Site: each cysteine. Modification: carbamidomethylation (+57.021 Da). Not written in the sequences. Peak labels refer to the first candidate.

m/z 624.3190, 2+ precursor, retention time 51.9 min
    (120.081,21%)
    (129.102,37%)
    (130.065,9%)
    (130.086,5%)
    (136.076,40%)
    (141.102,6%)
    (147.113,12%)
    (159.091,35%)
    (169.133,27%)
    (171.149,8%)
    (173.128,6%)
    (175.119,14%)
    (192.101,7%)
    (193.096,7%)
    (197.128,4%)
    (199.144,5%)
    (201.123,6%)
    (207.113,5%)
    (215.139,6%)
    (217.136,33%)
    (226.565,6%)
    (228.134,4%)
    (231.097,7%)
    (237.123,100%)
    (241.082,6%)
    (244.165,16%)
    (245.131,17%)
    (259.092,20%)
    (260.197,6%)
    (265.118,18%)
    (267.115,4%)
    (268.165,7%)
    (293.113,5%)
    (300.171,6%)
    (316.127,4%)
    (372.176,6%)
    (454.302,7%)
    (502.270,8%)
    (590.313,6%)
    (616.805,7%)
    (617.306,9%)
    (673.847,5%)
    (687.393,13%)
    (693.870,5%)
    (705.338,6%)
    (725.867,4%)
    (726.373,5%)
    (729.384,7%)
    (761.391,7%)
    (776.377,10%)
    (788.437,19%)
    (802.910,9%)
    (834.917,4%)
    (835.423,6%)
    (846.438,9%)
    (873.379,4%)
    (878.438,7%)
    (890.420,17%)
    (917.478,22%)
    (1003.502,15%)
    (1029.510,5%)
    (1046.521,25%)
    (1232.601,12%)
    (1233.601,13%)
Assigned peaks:
147.11: y1 +K
260.20: y2 +L
590.31: y5 +TND
705.34: y6 +D
776.38: y7 +A
890.42: y8 +N
1003.50: y9 +L
245.13: b2 +LM
129.10: y1-H2O
130.09: y1-NH3
217.14: a2
Proposed sequence: LMLNADTNDLK (confident)
PTMs: none
Mass error: +0.6 ppm
Share of listed intensity explained: 21%
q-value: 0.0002
Source protein: ABC-type multidrug transport system, ATPase and permease component (Ferpe_1073, H9UCD6)
Species: Fervidobacterium pennivorans
Order taken from the database: L1-M2, T7-D9
Apparently also in the isolation window: TYEELWEETGKNNVR (3+, m/z 623.30): y1 175.12, b2 265.12, y4 502.27, y6 687.39, y7 788.44, y8 917.48, y9 1046.52, y10 1232.60

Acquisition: The sample was obtained from Fervidobacterium pennivorans DSM 9078. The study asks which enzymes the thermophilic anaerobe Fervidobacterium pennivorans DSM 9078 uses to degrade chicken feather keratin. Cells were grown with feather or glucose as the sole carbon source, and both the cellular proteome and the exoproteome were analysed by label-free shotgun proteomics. Protein digestion was performed with trypsin. Data were collected on Orbitrap Exploris 480.